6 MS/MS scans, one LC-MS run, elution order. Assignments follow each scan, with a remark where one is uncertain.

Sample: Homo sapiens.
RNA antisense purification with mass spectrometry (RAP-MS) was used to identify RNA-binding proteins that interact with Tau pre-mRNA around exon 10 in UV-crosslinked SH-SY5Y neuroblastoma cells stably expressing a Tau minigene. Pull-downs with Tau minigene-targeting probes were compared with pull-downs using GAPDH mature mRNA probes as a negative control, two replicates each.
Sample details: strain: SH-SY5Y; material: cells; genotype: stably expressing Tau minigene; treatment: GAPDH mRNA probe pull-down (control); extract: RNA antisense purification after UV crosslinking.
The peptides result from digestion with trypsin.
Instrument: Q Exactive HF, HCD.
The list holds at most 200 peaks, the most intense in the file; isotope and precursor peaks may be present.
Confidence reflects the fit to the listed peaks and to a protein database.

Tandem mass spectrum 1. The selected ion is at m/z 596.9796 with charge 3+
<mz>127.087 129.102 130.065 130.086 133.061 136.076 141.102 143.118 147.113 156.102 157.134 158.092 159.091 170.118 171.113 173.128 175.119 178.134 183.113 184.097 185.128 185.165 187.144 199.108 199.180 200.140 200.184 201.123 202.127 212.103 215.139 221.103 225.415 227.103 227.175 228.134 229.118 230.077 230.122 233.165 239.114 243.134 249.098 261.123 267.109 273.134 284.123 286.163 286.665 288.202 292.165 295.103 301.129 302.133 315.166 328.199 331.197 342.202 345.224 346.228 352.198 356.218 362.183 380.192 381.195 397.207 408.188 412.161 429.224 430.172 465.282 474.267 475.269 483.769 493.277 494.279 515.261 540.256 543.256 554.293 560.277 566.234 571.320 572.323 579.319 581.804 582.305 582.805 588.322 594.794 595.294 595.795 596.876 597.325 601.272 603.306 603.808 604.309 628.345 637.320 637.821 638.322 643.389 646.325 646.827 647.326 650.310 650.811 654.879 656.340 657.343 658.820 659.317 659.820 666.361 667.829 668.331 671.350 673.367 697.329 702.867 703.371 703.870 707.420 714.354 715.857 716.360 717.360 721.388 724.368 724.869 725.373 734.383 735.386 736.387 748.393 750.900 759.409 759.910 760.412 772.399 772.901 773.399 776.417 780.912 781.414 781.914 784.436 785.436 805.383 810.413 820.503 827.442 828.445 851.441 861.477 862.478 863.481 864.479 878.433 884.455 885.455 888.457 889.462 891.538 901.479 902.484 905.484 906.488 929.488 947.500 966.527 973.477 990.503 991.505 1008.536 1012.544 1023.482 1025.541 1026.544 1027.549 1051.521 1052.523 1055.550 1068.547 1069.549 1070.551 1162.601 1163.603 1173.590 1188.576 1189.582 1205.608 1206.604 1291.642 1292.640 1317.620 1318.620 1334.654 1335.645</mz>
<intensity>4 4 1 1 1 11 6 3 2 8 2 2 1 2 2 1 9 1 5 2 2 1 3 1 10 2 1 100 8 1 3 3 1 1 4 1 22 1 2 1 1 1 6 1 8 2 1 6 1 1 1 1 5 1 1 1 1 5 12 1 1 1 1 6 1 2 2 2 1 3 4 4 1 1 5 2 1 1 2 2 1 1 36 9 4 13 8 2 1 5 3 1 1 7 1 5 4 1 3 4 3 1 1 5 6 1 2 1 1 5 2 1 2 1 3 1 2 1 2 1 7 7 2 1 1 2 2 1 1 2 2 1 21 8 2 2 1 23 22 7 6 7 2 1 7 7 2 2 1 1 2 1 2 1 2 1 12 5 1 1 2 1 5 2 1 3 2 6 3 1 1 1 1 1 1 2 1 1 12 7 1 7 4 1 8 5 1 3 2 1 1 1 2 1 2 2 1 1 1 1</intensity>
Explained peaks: y1 (175.119), y2 (288.202), y3 (345.224), y4 (474.267), y5 (571.320), y5++ (286.163), y6 (734.383), y7 (905.484), y8 (1068.547), y9 (1205.608), y9++ (603.306), y10 (1334.654), y10++ (667.829), y11++ (724.368), y12++ (780.912), b2 (229.118), b3 (342.202), b6 (721.388), b7 (884.455), b8 (1055.550), y1-NH3 (158.092), y3-NH3 (328.199), y5-NH3 (554.293), y7-NH3 (888.457), y8-NH3 (1051.521), y9-NH3 (1188.576), y9-NH3++ (594.794), y10-NH3 (1317.620), y10-H2O++ (658.820), y10-NH3++ (659.317), y11-NH3++ (715.857), y12-NH3++ (772.399), a2 (201.123), internal GI-CO (143.118), internal GI (171.113), internal PE-CO (199.108), internal IL-CO (199.180), internal IE-CO (215.139), internal PE (227.103), internal IL (227.175), internal EH-CO (239.114), internal IE (243.134), internal EH-H2O (249.098), internal YP (261.123), internal EH (267.109), internal HY-CO (273.134), internal PEG (284.123), internal HY (301.129), internal LIE (356.218), internal IEH-H2O (362.183), internal IEH (380.192), internal PEGI (397.207), internal EHY-H2O (412.161), internal EHY (430.172), internal LIEH (493.277), internal IEHY (543.256), internal EHYK(carb) (601.272), immonium Y (136.076), internal IL-CO iso1 (200.184), a2 iso1 (202.127), b2 iso1 (230.122), y5++ iso1 (286.665), internal HY iso1 (302.133), y3 iso1 (346.228), internal IEH iso1 (381.195), y4 iso1 (475.269), internal LIEH iso1 (494.279), y5 iso1 (572.323), y9-NH3++ iso1 (595.294), y9-NH3++ iso2 (595.795), y9++ iso1 (603.808), y9++ iso2 (604.309), y10-NH3++ iso1 (659.820), y10++ iso1 (668.331), y11-NH3++ iso1 (716.360), y11++ iso1 (724.869), y11++ iso2 (725.373), y6 iso1 (735.386), y6 iso2 (736.387), y12-NH3++ iso1 (772.901), y12-NH3++ iso2 (773.399), y12++ iso1 (781.414), y12++ iso2 (781.914), b7 iso1 (885.455), y7-NH3 iso1 (889.462), y7 iso1 (906.488), y8-NH3 iso1 (1052.523), y8 iso1 (1069.549), y8 iso2 (1070.551), y9-NH3 iso1 (1189.582), y9 iso1 (1206.604), y10-NH3 iso1 (1318.620)
Proposed peptide: DILIEHYK(carb)YPEGIR (prob. 0.90)
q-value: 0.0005; Taxon: Homo sapiens; Precursor neutral mass: 1787.917 Da

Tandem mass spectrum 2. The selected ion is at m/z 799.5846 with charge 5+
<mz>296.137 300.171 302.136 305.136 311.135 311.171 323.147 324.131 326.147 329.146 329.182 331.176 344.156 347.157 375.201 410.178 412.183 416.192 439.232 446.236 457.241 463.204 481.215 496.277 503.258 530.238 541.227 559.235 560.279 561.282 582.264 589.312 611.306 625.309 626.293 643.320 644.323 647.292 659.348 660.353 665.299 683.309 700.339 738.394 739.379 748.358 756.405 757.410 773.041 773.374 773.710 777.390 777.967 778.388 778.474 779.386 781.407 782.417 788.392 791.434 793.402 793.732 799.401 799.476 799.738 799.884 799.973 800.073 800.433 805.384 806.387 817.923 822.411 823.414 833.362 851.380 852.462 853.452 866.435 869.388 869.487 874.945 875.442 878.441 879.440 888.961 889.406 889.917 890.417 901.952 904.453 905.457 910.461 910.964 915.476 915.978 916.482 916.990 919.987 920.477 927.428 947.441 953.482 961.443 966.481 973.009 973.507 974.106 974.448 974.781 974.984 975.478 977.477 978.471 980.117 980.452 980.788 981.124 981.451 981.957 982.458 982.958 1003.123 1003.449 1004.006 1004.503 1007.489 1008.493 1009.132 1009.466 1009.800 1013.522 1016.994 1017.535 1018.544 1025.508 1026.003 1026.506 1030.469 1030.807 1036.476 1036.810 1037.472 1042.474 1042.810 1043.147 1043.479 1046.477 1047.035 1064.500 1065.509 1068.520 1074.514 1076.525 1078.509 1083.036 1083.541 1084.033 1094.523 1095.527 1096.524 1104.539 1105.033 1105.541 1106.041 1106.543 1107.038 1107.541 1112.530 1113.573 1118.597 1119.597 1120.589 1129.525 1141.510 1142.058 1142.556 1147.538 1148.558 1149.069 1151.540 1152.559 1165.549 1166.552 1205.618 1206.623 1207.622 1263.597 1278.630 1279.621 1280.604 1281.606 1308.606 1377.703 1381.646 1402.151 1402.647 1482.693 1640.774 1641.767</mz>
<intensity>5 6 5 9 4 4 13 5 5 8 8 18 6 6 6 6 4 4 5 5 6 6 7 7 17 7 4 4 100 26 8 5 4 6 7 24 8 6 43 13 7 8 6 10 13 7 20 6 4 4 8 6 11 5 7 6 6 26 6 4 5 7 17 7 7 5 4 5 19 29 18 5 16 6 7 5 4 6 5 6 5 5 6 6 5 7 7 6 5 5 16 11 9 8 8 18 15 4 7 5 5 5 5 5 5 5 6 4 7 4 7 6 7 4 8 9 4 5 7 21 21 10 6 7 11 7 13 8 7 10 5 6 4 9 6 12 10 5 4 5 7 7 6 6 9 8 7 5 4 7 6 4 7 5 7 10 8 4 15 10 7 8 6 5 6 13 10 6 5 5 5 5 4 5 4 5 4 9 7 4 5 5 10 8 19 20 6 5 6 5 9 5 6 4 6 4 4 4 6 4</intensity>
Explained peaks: -
Proposed peptide: unknown
Precursor neutral mass: 3992.887 Da

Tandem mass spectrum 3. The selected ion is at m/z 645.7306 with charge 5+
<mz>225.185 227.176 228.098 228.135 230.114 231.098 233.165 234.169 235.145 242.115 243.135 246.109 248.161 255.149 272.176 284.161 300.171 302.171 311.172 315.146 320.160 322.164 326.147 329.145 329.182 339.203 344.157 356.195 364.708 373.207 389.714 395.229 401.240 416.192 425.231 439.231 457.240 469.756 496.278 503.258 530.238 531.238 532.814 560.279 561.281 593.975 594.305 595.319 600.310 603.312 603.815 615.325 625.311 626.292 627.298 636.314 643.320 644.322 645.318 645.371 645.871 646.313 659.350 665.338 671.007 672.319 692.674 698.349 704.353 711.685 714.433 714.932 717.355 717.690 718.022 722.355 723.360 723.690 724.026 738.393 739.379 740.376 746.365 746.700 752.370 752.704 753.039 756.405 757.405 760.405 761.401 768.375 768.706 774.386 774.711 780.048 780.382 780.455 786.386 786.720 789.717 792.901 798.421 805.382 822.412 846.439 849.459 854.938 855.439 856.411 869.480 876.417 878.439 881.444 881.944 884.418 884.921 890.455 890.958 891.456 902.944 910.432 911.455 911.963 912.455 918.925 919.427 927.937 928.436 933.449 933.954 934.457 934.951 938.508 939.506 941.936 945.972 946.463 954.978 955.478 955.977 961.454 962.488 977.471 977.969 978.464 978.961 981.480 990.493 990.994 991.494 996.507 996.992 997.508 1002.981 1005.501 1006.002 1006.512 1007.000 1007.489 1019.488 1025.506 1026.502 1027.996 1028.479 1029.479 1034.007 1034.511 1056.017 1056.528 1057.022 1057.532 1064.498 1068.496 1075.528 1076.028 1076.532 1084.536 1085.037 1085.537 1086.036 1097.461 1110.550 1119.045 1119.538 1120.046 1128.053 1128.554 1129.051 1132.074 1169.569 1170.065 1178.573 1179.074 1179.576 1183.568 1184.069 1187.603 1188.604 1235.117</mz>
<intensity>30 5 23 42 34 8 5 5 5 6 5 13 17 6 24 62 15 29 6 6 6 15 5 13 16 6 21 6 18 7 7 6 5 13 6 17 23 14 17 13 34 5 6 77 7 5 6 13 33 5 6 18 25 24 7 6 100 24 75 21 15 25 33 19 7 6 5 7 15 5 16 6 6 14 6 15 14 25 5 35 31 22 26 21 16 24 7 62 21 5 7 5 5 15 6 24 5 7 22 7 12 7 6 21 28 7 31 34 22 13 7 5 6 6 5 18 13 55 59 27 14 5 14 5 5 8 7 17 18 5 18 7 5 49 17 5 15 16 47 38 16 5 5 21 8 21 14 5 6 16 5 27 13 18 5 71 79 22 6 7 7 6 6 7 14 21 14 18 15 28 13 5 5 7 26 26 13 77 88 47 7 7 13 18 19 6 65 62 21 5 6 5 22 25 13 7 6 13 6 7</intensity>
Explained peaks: y2 (248.161), y3 (395.229), y4 (496.278), y7 (805.382), y11++ (603.312), y15++ (854.938), y16++ (890.455), y16+++ (593.975), y17++ (954.978), y18++ (1005.501), y19++ (1056.017), y19+++ (704.353), y20++ (1084.536), y21++ (1128.053), y21+++ (752.370), y22++ (1178.573), y23++ (1235.117), y27^5 (600.310), b2 (228.135), b3 (329.182), b4 (457.240), b5 (643.320), b6 (756.405), y11-H2O (1187.603), y16-H2O++ (881.444), y17-H2O++ (945.972), y18-NH3++ (996.992), y20-H2O++ (1075.528), y21-H2O++ (1119.045), y22-H2O++ (1169.569), b3-H2O (311.172), b4-H2O (439.231), b5-H2O (625.311), b5-NH3 (626.292), b6-H2O (738.393), b6-NH3 (739.379), a5 (615.325), internal LL (227.176), internal TSG-H2O (228.098), internal TQ (230.114), internal TE (231.098), internal TSG (246.109), internal WL-CO (272.176), internal LTS-H2O (284.161), internal WL (300.171), internal LTS (302.171), internal QW (315.146), internal NTQ-H2O (326.147), internal NTQ (344.157), internal STLV (401.240), internal TQW (416.192), internal NTQW (530.238), internal NTQW iso1 (531.238), y16+++ iso1 (594.305), y11++ iso1 (603.815), b5-NH3 iso1 (627.298), b5 iso1 (644.322), b6-NH3 iso1 (740.376), y21+++ iso1 (752.704), y21+++ iso2 (753.039), b6 iso1 (757.405), y15++ iso1 (855.439), y16-H2O++ iso1 (881.944), y16++ iso1 (890.958), y16++ iso2 (891.456), y17++ iso1 (955.478), y17++ iso2 (955.977), y18++ iso1 (1006.002), y18++ iso2 (1006.512), y20-H2O++ iso1 (1076.028), y20-H2O++ iso2 (1076.532), y20++ iso1 (1085.037), y20++ iso2 (1085.537), y20++ iso3 (1086.036), y21-H2O++ iso1 (1119.538), y21-H2O++ iso2 (1120.046), y21++ iso1 (1128.554), y21++ iso2 (1129.051), y22-H2O++ iso1 (1170.065), y22++ iso1 (1179.074), y22++ iso2 (1179.576), y11-H2O iso1 (1188.604)
Proposed peptide: INTQWLLTSGTTEANAW(kyn)KSTLVGHDTFTK (prob. 0.80)
Precursor neutral mass: 3223.617 Da

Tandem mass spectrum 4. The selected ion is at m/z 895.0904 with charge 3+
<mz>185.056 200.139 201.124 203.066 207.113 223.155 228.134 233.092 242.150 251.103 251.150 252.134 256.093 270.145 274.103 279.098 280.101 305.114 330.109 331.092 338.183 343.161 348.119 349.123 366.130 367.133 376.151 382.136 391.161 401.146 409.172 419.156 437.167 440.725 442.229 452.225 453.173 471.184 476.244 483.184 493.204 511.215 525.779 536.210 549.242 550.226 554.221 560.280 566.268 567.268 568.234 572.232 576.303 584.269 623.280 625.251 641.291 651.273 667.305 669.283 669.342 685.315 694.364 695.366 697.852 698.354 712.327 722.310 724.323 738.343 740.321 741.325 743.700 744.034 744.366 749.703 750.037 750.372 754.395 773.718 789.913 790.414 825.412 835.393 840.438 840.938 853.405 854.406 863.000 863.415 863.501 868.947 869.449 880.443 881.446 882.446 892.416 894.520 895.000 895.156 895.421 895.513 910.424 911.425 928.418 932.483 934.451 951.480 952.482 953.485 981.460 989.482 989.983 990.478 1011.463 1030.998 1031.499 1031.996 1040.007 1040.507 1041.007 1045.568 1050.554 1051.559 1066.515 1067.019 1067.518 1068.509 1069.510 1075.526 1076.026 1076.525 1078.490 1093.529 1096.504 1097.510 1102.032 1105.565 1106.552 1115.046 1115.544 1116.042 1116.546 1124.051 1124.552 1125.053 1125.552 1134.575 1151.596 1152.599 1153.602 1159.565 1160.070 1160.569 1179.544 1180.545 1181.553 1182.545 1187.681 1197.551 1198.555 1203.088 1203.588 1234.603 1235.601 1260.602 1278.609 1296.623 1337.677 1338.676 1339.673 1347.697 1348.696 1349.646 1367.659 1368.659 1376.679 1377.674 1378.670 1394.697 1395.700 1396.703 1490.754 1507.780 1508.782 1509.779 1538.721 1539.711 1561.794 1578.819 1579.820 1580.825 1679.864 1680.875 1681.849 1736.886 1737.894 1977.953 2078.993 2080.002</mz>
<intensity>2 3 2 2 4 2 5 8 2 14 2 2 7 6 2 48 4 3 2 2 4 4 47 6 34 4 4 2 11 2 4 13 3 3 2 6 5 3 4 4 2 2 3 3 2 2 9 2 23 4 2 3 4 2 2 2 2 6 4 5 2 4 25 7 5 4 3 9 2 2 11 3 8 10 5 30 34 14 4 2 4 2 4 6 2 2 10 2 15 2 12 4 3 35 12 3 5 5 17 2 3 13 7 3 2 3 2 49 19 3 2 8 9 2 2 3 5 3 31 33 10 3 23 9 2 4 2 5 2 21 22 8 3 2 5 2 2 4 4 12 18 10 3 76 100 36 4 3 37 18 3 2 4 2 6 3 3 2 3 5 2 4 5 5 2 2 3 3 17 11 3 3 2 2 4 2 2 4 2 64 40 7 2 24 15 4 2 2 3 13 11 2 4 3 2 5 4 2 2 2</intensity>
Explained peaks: y2 (338.183), y3 (452.225), y4 (566.268), y5 (694.364), y6 (880.443), y6++ (440.725), y7 (951.480), y7++ (476.244), y8 (1050.554), y8++ (525.779), y9 (1151.596), y9++ (576.303), y10 (1337.677), y10++ (669.342), y11 (1394.697), y11++ (697.852), y12 (1507.780), y12++ (754.395), y13 (1578.819), y13++ (789.913), y14 (1679.864), y14++ (840.438), y15 (1736.886), y15++ (868.947), y18 (1977.953), y18++ (989.482), y19 (2078.993), y19++ (1040.007), y20++ (1075.526), y21++ (1124.051), y22++ (1159.565), y23++ (1203.088), y24++ (1260.602), b2 (279.098), b3 (366.130), b4 (437.167), y4-NH3 (549.242), y6-NH3 (863.415), y7-NH3 (934.451), y9-NH3 (1134.575), y11-H2O (1376.679), y11-NH3 (1377.674), y12-NH3 (1490.754), y13-NH3 (1561.794), y19-H2O++ (1030.998), y19-NH3++ (1031.499), y20-H2O++ (1066.515), y20-NH3++ (1067.019), y21-H2O++ (1115.046), b3-H2O (348.119), b4-H2O (419.156), a2 (251.103), a4 (409.172), internal DS-H2O (185.056), internal TV (201.124), internal DS (203.066), internal ALG (242.150), internal PAT-H2O (252.134), internal TD(-h2o)G (256.093), internal PAT (270.145), internal DSA (274.103), internal PATD(-h2o)GS (511.215), b2 iso1 (280.101), b3-H2O iso1 (349.123), b3 iso1 (367.133), y4 iso1 (567.268), y5 iso1 (695.366), y11++ iso1 (698.354), y13++ iso1 (790.414), y14++ iso1 (840.938), y15++ iso1 (869.449), y6 iso1 (881.446), y6 iso2 (882.446), y7 iso1 (952.482), y7 iso2 (953.485), y18++ iso1 (989.983), y18++ iso2 (990.478), y19-NH3++ iso1 (1031.996), y19++ iso1 (1040.507), y19++ iso2 (1041.007), y8 iso1 (1051.559), y20-NH3++ iso1 (1067.518), y20++ iso1 (1076.026), y20++ iso2 (1076.525), y21-H2O++ iso1 (1115.544), y21-H2O++ iso2 (1116.042), y21-H2O++ iso3 (1116.546), y21++ iso1 (1124.552), y21++ iso2 (1125.053), y21++ iso3 (1125.552), y9 iso1 (1152.599), y9 iso2 (1153.602), y22++ iso1 (1160.070), y22++ iso2 (1160.569), y23++ iso1 (1203.588), y10 iso1 (1338.676), y10 iso2 (1339.673), y11-NH3 iso1 (1378.670), y11 iso1 (1395.700), y11 iso2 (1396.703), y12 iso1 (1508.782), y12 iso2 (1509.779), y13 iso1 (1579.820), y13 iso2 (1580.825), y14 iso1 (1680.875), y15 iso1 (1737.894), y19 iso1 (2080.002)
Proposed peptide: YDSAPATD(-h2o)GSGTALGWTVAWKNNYR (prob. 0.60); YDSAPATDGS(-h2o)GTALGWTVAWKNNYR (prob. 0.30)
The peaks do not settle the modification site.
Taxon: Streptomyces avidinii; Precursor neutral mass: 2682.249 Da

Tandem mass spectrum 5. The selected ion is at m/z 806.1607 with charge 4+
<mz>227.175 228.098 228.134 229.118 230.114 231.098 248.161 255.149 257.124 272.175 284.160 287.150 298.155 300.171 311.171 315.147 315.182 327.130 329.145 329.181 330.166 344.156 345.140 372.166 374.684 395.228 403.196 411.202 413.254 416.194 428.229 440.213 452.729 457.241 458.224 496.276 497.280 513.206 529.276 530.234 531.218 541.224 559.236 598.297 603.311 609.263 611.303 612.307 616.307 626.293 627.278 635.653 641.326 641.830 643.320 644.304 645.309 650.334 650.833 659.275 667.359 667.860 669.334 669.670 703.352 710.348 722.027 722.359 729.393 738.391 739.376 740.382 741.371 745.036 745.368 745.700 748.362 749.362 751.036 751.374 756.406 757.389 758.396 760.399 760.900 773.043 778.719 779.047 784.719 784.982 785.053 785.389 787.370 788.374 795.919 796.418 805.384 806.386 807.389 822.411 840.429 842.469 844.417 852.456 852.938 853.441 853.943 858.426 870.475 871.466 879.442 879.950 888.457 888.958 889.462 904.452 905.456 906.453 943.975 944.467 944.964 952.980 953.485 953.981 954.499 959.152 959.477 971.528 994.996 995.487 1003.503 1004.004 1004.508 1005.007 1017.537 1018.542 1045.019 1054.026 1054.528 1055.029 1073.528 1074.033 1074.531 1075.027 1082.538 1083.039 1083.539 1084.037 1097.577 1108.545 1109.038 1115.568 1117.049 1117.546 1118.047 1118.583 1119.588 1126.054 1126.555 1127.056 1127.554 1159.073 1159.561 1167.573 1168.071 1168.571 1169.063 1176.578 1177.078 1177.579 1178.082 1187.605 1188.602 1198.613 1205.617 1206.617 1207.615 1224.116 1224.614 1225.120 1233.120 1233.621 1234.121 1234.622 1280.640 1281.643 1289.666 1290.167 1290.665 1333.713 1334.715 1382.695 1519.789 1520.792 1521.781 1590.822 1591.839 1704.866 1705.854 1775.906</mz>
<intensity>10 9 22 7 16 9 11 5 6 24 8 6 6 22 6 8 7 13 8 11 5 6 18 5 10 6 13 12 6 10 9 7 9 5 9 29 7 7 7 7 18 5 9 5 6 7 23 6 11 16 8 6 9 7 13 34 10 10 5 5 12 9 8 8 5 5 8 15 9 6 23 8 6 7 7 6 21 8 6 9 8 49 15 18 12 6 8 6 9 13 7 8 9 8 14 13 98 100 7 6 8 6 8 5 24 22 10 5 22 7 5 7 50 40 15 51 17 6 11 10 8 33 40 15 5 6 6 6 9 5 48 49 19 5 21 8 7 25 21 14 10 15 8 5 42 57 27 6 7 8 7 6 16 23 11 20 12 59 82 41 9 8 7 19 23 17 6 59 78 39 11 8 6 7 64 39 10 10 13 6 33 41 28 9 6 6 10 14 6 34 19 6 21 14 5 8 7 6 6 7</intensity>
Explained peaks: y2 (248.161), y3 (395.228), y4 (496.276), y5 (611.303), y6 (748.362), y6++ (374.684), y7++ (403.196), y8 (904.452), y8++ (452.729), y9 (1017.537), y10 (1118.583), y11 (1205.617), y11++ (603.311), y12 (1333.713), y12++ (667.359), y13 (1519.789), y13++ (760.399), y14 (1590.822), y14++ (795.919), y15 (1704.866), y15++ (852.938), y16 (1775.906), y16++ (888.457), y17++ (952.980), y17+++ (635.653), y18++ (1003.503), y18+++ (669.334), y19++ (1054.026), y20++ (1082.538), y20+++ (722.027), y21++ (1126.054), y21+++ (751.036), y22++ (1176.578), y22+++ (784.719), y23++ (1233.120), y23+++ (822.411), y24++ (1289.666), y25++ (1382.695), b2 (228.134), b3 (329.181), b4 (458.224), b5 (644.304), b6 (757.389), b7 (870.475), b8 (971.528), b10 (1115.568), y7-H2O (787.370), y11-H2O (1187.605), y16-NH3++ (879.950), y17-H2O++ (943.975), y18-NH3++ (994.996), y19-H2O++ (1045.019), y20-H2O++ (1073.528), y20-NH3++ (1074.033), y21-H2O++ (1117.049), y22-H2O++ (1167.573), y23-H2O++ (1224.116), b3-H2O (311.171), b4-H2O (440.213), b5-H2O (626.293), b5-NH3 (627.278), b6-H2O (739.376), b7-H2O (852.456), b11-H2O (1198.613), a5 (616.307), a6 (729.393), internal LL (227.175), internal TQ(deam) (231.098), internal ANA (257.124), internal WL-CO (272.175), internal WL (300.171), internal WK (315.182), internal NTQ(deam)-H2O (327.130), internal NTQ(deam) (345.140), internal NAW (372.166), internal WLL (413.254), internal NTQ(deam)W (531.218), y4 iso1 (497.280), y5 iso1 (612.307), b5 iso1 (645.309), y12++ iso1 (667.860), y18+++ iso1 (669.670), y20+++ iso1 (722.359), b6-H2O iso1 (740.382), y6 iso1 (749.362), y21+++ iso1 (751.374), b6 iso1 (758.396), y13++ iso1 (760.900), y22+++ iso1 (785.053), y22+++ iso2 (785.389), y7-H2O iso1 (788.374), y14++ iso1 (796.418), y15++ iso1 (853.441), y15++ iso2 (853.943), y16++ iso1 (888.958), y16++ iso2 (889.462), y8 iso1 (905.456), y8 iso2 (906.453), y17++ iso1 (953.485), y17++ iso2 (953.981), y18++ iso1 (1004.004), y18++ iso2 (1004.508), y18++ iso3 (1005.007), y9 iso1 (1018.542), y19++ iso1 (1054.528), y19++ iso2 (1055.029), y20-NH3++ iso1 (1074.531), y20-NH3++ iso2 (1075.027), y20++ iso1 (1083.039), y20++ iso2 (1083.539), y20++ iso3 (1084.037), y21-H2O++ iso1 (1117.546), y21-H2O++ iso2 (1118.047), y10 iso1 (1119.588), y21++ iso1 (1126.555), y21++ iso2 (1127.056), y21++ iso3 (1127.554), y22-H2O++ iso1 (1168.071), y22-H2O++ iso2 (1168.571), y22-H2O++ iso3 (1169.063), y22++ iso1 (1177.078), y22++ iso2 (1177.579), y22++ iso3 (1178.082), y11-H2O iso1 (1188.602), y11 iso1 (1206.617), y11 iso2 (1207.615), y23-H2O++ iso1 (1224.614), y23-H2O++ iso2 (1225.120), y23++ iso1 (1233.621), y23++ iso2 (1234.121), y23++ iso3 (1234.622), y24++ iso1 (1290.167), y24++ iso2 (1290.665), y12 iso1 (1334.715), y13 iso1 (1520.792)
Proposed peptide: INTQ(deam)WLLTSGTTEANAWKSTLVGHDTFTK (prob. 0.85); IN(deam)TQWLLTSGTTEANAWKSTLVGHDTFTK (prob. 0.15)
The peaks do not settle the modification site.
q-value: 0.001; Taxon: Streptomyces avidinii; Precursor neutral mass: 3220.614 Da

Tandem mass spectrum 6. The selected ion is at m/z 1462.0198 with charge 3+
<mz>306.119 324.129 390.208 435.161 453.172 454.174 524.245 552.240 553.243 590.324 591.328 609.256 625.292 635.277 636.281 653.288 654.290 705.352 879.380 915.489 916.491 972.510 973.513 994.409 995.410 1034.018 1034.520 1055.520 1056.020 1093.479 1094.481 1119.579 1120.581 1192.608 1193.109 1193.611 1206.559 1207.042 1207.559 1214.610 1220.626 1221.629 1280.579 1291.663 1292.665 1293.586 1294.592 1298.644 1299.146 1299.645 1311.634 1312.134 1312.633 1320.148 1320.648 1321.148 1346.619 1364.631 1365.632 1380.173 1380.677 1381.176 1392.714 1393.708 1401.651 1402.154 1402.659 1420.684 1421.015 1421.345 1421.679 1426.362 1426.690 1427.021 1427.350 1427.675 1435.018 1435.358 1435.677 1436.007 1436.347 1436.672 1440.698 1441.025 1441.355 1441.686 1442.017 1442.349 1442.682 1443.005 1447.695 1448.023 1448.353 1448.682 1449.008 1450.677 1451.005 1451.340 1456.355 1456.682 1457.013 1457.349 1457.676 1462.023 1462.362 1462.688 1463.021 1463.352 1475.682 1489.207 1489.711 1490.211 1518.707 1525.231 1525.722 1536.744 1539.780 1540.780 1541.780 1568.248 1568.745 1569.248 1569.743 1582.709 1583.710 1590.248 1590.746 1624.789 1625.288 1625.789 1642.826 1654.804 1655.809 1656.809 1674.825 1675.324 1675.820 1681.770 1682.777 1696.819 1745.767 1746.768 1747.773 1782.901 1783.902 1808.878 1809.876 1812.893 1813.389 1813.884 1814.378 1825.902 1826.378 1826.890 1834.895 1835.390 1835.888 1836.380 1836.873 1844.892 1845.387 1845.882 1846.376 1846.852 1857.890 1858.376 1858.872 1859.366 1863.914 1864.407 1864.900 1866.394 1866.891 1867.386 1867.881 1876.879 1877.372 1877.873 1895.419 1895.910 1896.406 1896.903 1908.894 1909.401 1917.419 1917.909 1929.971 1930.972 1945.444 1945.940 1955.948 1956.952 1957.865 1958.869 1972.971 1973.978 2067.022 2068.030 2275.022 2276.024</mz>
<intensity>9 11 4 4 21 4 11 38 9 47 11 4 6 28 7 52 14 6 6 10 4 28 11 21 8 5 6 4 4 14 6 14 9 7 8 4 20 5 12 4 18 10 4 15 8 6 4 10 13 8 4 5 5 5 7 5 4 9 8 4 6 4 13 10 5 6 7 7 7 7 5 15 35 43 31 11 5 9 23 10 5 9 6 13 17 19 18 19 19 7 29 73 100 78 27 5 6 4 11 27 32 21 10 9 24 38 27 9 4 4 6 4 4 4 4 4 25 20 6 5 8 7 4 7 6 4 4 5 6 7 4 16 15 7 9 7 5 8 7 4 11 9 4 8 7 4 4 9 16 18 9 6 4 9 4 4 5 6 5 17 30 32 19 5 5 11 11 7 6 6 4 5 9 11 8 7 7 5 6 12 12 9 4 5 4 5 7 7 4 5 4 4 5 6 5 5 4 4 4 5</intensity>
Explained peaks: y3 (390.208), y5 (590.324), y6 (705.352), y8 (915.489), y9 (972.510), y10 (1119.579), y11 (1220.626), y12 (1291.663), y13 (1392.714), y14 (1539.780), y15 (1654.804), y16 (1825.902), y17 (1972.971), y18++ (1055.520), y23++ (1320.148), y33++ (1866.394), b3 (324.129), b4 (453.172), b5 (552.240), b6 (653.288), b8 (879.380), b9 (994.409), b10 (1093.479), b11 (1206.559), b12 (1293.586), b13 (1364.631), b15 (1582.709), b16 (1745.767), b21 (2275.022), y16-NH3 (1808.878), y17-NH3 (1955.948), y23-NH3++ (1311.634), b3-H2O (306.119), b4-H2O (435.161), b6-H2O (635.277), b13-H2O (1346.619), b15-CH4SO (1518.707), b16-CH4SO (1681.770), a5 (524.245), a6 (625.292), prec-NH3+++ (1456.355), prec+++ (1462.023), b4 iso1 (454.174), b5 iso1 (553.243), y5 iso1 (591.328), b6-H2O iso1 (636.281), b6 iso1 (654.290), y8 iso1 (916.491), y9 iso1 (973.513), b9 iso1 (995.410), y18++ iso1 (1056.020), b10 iso1 (1094.481), y10 iso1 (1120.581), b11 iso1 (1207.559), y11 iso1 (1221.629), y12 iso1 (1292.665), b12 iso1 (1294.592), y23-NH3++ iso1 (1312.134), y23-NH3++ iso2 (1312.633), y23++ iso1 (1320.648), y23++ iso2 (1321.148), b13 iso1 (1365.632), y13 iso1 (1393.708), prec-NH3+++ iso1 (1456.682), prec-NH3+++ iso2 (1457.013), prec-NH3+++ iso3 (1457.349), prec+++ iso1 (1462.362), prec+++ iso2 (1462.688), prec+++ iso3 (1463.021), y14 iso1 (1540.780), y14 iso2 (1541.780), b15 iso1 (1583.710), y15 iso1 (1655.809), y15 iso2 (1656.809), b16-CH4SO iso1 (1682.777), b16 iso1 (1746.768), b16 iso2 (1747.773), y16-NH3 iso1 (1809.876), y16 iso1 (1826.890), y33++ iso1 (1866.891), y33++ iso2 (1867.386), y33++ iso3 (1867.881), y17-NH3 iso1 (1956.952), y17 iso1 (1973.978), b21 iso1 (2276.024)
Proposed peptide: HGEEVTPEDVLSAAM(ox)YPDVFAHFK(carb)DFTATFGPLDSLNTR (prob. 0.65)
Precursor neutral mass: 4383.038 Da